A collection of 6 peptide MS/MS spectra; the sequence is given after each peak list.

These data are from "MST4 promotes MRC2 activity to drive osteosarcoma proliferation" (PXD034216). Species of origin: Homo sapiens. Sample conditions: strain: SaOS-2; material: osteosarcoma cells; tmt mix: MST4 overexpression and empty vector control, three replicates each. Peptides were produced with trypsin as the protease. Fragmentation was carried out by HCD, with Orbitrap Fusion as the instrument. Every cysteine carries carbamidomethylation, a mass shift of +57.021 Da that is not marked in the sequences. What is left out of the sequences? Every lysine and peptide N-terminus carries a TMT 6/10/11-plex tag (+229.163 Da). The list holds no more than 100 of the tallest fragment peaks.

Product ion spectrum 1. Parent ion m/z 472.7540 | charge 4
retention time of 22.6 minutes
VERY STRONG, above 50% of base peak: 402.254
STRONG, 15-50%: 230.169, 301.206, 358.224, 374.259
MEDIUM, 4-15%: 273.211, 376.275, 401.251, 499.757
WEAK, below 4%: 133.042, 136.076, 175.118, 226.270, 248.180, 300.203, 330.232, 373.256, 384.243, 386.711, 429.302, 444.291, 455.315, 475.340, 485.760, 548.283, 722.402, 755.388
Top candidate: EREGAPEPASCVK
P(correct): 0.90
Identified fragments: 376.275 is y1 | 475.340 is y2 | 722.402 is y4 | 386.711 is b5²⁺ | 499.757 is b7²⁺ | 548.283 is b8²⁺ | 755.388 is b5-NH3 | 133.042 is Imm-C(cam) | 230.169 is whole tag

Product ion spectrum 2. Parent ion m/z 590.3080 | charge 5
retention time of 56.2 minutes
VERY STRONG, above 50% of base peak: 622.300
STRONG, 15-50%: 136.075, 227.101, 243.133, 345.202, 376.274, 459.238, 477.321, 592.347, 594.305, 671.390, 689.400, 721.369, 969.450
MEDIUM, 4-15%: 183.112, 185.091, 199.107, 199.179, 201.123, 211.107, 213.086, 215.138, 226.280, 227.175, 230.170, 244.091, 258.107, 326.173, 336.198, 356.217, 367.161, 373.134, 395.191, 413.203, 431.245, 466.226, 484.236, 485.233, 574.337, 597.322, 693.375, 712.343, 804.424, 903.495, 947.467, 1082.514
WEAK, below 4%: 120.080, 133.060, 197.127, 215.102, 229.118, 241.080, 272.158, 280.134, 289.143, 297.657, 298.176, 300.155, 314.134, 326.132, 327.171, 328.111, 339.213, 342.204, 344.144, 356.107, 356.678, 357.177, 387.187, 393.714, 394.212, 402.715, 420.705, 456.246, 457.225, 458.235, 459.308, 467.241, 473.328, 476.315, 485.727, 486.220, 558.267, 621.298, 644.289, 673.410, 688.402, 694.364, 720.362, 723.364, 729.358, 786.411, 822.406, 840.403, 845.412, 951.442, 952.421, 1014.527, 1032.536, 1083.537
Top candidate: DNYVPEVSALDQEIIEVDPDTK
P(correct): 0.99
Identified fragments: 376.274 is y1 | 477.321 is y2 | 592.347 is y3 | 689.400 is y4 | 804.424 is y5 | 402.715 is y5²⁺ | 903.495 is y6 | 1032.536 is y7 | 459.238 is b2 | 622.300 is b3 | 721.369 is b4 | 947.467 is b6 | 459.308 is y2-H2O | 574.337 is y3-H2O | 671.390 is y4-H2O | 336.198 is y4-H2O²⁺ | 786.411 is y5-H2O | 393.714 is y5-H2O²⁺ | 1014.527 is y7-H2O | 431.245 is a2 | 594.305 is a3 | 693.375 is a4 | 185.091 is int DP-CO | 197.127 is int VP | 199.107 is int PE-CO | 199.179 is int II-CO | 201.123 is int EV-CO | 211.107 is int EV-H2O | 213.086 is int DP | 215.102 is int VD | 215.138 is int EI-CO | 227.101 is int PE | 227.175 is int II | 229.118 is int EV | 243.133 is int EI | 244.091 is int DQ | 258.107 is int QE | 272.158 is int SAL | 300.155 is int ALD | 314.134 is int PDT | 326.132 is int EVD-H2O | 328.111 is int DPD | 342.204 is int IEV | 344.144 is int EVD | 356.217 is int EII | 357.177 is int LDQ | 373.134 is int DQE | 387.187 is int EVSA | 413.203 is int PEVS | 457.225 is int IEVD | 484.236 is int PEVSA | 486.220 is int LDQE | 597.322 is int PEVSAL | 136.075 is Imm-Y | 230.170 is whole tag

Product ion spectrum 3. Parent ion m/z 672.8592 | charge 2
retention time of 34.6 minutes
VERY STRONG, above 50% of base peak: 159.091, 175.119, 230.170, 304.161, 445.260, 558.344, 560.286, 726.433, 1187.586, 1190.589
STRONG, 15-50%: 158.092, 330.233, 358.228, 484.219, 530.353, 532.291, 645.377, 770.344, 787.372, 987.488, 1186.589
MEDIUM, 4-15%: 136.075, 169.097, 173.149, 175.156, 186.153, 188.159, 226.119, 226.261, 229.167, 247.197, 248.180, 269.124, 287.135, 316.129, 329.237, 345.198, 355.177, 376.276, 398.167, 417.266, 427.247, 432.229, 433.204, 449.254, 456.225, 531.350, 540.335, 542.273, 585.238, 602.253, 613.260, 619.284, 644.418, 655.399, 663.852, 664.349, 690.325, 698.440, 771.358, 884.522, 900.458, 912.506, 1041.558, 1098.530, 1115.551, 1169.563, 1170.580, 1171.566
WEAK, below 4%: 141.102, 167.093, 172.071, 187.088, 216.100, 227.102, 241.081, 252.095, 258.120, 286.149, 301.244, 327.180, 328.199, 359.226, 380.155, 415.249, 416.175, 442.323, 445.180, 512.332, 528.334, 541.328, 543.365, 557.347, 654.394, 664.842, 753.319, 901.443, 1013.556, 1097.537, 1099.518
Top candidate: QSLPAWEER
P(correct): 0.99
Identified fragments: 175.119 is y1 | 304.161 is y2 | 433.204 is y3 | 619.284 is y4 | 690.325 is y5 | 787.372 is y6 | 900.458 is y7 | 987.488 is y8 | 358.228 is b1 | 445.260 is b2 | 558.344 is b3 | 655.399 is b4 | 726.433 is b5 | 912.506 is b6 | 1041.558 is b7 | 158.092 is y1-NH3 | 286.149 is y2-H2O | 287.135 is y2-NH3 | 416.175 is y3-NH3 | 602.253 is y4-NH3 | 770.344 is y6-NH3 | 427.247 is b2-H2O | 540.335 is b3-H2O | 330.233 is a1 | 417.266 is a2 | 530.353 is a3 | 698.440 is a5 | 884.522 is a6 | 1013.556 is a7 | 663.852 is prec-H2O²⁺ | 664.349 is prec-NH3²⁺ | 141.102 is int PA-CO | 169.097 is int PA | 316.129 is int WE | 355.177 is int PAW | 484.219 is int PAWE | 613.260 is int PAWEE | 159.091 is Imm-W | 230.170 is whole tag

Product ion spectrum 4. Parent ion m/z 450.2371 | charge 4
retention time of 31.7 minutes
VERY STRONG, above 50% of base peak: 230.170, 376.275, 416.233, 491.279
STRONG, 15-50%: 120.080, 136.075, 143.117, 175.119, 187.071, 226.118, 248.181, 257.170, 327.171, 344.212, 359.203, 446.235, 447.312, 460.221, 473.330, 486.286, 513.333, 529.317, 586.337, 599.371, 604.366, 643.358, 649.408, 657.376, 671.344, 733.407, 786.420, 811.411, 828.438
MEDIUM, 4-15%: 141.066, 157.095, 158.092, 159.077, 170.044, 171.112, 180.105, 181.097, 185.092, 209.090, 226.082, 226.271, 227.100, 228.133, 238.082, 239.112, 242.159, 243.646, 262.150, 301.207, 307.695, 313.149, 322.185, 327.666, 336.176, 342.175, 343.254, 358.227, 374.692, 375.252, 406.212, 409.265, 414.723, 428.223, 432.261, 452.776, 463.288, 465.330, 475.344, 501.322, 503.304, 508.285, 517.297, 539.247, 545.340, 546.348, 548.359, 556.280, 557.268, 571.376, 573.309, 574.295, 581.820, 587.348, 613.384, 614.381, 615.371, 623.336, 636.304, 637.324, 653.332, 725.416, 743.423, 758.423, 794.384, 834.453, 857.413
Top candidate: ADLNQGIGEPQSPSR
P(correct): 0.99
Identified fragments: 175.119 is y1 | 262.150 is y2 | 359.203 is y3 | 180.105 is y3²⁺ | 446.235 is y4 | 574.295 is y5 | 671.344 is y6 | 336.176 is y6²⁺ | 857.413 is y8 | 301.207 is b1 | 416.233 is b2 | 529.317 is b3 | 643.358 is b4 | 828.438 is b6 | 158.092 is y1-NH3 | 342.175 is y3-NH3 | 428.223 is y4-H2O | 556.280 is y5-H2O | 557.268 is y5-NH3 | 653.332 is y6-H2O | 327.171 is y6-H2O²⁺ | 327.666 is y6-NH3²⁺ | 811.411 is b6-NH3 | 501.322 is a3 | 228.133 is int GIG | 313.149 is int PQS | 230.170 is whole tag

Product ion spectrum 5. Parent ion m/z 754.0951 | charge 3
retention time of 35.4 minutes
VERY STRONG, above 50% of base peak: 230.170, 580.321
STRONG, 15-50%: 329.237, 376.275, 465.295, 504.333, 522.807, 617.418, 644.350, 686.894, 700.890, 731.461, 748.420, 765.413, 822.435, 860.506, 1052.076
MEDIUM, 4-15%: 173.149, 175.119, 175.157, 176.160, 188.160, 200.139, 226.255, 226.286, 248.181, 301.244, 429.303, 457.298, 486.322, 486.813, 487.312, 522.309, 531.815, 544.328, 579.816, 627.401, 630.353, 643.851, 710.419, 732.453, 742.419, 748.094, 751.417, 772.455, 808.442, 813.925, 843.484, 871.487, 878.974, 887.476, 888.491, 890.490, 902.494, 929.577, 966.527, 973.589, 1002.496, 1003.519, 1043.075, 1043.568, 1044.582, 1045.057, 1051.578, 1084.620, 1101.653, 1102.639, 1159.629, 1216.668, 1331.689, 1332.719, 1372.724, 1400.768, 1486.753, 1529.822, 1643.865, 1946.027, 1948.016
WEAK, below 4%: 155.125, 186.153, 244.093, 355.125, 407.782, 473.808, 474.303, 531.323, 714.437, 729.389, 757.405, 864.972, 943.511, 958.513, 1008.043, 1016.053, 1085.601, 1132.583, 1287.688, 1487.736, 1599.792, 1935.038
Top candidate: VQKDDDQLENIQK
P(correct): 0.99
Identified fragments: 376.275 is y1 | 504.333 is y2 | 617.418 is y3 | 731.461 is y4 | 860.506 is y5 | 973.589 is y6 | 1101.653 is y7 | 1216.668 is y8 | 1331.689 is y9 | 902.494 is y11²⁺ | 966.527 is y12²⁺ | 329.237 is b1 | 457.298 is b2 | 407.782 is b3²⁺ | 929.577 is b4 | 465.295 is b4²⁺ | 522.807 is b5²⁺ | 1159.629 is b6 | 580.321 is b6²⁺ | 1287.688 is b7 | 644.350 is b7²⁺ | 1400.768 is b8 | 700.890 is b8²⁺ | 1529.822 is b9 | 765.413 is b9²⁺ | 1643.865 is b10 | 822.435 is b10²⁺ | 878.974 is b11²⁺ | 486.322 is y2-H2O | 487.312 is y2-NH3 | 714.437 is y4-NH3 | 843.484 is y5-NH3 | 1084.620 is y7-NH3 | 813.925 is b10-NH3²⁺ | 301.244 is a1 | 429.303 is a2 | 748.094 is prec-H2O³⁺ | 748.420 is prec-NH3³⁺ | 244.093 is int DQ | 230.170 is whole tag

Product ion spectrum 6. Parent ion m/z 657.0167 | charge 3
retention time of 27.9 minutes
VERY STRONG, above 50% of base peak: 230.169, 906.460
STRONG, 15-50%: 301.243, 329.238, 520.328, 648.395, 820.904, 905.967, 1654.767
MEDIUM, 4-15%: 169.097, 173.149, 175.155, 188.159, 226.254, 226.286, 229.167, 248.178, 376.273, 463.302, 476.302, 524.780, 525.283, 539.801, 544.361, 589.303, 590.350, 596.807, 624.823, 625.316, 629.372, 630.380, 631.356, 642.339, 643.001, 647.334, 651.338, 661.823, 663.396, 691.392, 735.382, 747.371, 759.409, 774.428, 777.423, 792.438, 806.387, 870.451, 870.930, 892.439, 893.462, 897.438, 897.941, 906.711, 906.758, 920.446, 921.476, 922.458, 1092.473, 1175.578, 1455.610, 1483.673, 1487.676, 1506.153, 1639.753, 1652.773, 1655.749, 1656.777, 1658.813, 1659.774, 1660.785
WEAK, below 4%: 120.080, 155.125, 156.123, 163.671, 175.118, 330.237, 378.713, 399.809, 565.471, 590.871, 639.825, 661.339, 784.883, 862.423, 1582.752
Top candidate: VFNTTERDEQGSK
P(correct): 0.99
Identified fragments: 376.273 is y1 | 463.302 is y2 | 520.328 is y3 | 648.395 is y4 | 777.423 is y5 | 524.780 is y7²⁺ | 589.303 is y8²⁺ | 639.825 is y9²⁺ | 747.371 is y11²⁺ | 820.904 is y12²⁺ | 329.238 is b1 | 476.302 is b2 | 590.350 is b3 | 691.392 is b4 | 792.438 is b5 | 921.476 is b6 | 596.807 is b8²⁺ | 661.339 is b9²⁺ | 630.380 is y4-H2O | 631.356 is y4-NH3 | 759.409 is y5-H2O | 774.428 is b5-H2O | 1175.578 is b8-NH3 | 301.243 is a1 | 663.396 is a4 | 651.338 is prec-NH3³⁺ | 120.080 is Imm-F | 230.169 is whole tag | 525.283 is y7²⁺ isotope